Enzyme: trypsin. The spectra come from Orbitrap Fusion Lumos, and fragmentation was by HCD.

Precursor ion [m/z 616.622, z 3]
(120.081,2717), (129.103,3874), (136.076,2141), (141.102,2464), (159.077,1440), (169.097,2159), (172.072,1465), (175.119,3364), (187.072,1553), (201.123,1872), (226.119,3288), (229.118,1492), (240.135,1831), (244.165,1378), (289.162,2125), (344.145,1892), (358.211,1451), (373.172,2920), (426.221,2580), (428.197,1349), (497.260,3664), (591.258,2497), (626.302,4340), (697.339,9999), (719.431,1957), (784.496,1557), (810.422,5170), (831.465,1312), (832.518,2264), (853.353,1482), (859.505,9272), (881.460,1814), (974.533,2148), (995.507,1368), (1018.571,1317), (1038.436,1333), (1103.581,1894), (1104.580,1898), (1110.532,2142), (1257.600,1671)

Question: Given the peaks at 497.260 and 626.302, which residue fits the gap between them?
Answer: The separation is 129.042, consistent with glutamate (E) at residue mass 129.043.

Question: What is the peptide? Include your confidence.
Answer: PAGMAYFDNALAEAHGGR
How sure: firm
Lower-ranked matches: nothing close

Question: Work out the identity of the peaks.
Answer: y7 at 697.34, y8 at 810.42, y6 at 626.30, y5 at 497.26, y1 at 175.12, b3 at 226.12, F immonium at 120.08, y4 at 426.22, b6 at 591.26, a2 at 141.10, b2 at 169.10, y11 at 1110.53, Y immonium at 136.08, y3 at 289.16, y9 at 881.46, y12 at 1257.60, b8 at 853.35, y10 at 995.51, b5 at 428.20, b10 at 1038.44

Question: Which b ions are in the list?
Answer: b2, b3, b5, b6, b8 and b10.

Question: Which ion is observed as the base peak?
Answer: The m/z 697.339 peak is y7, meaning the last 7 residues (AEAHGGR), charge 1+.

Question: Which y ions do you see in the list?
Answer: y1, y3, y4, y5, y6, y7, y8, y9, y10, y11 and y12.

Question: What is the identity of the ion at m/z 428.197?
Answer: The m/z 428.197 peak is b5, meaning the first 5 residues (PAGMA), charge 1+.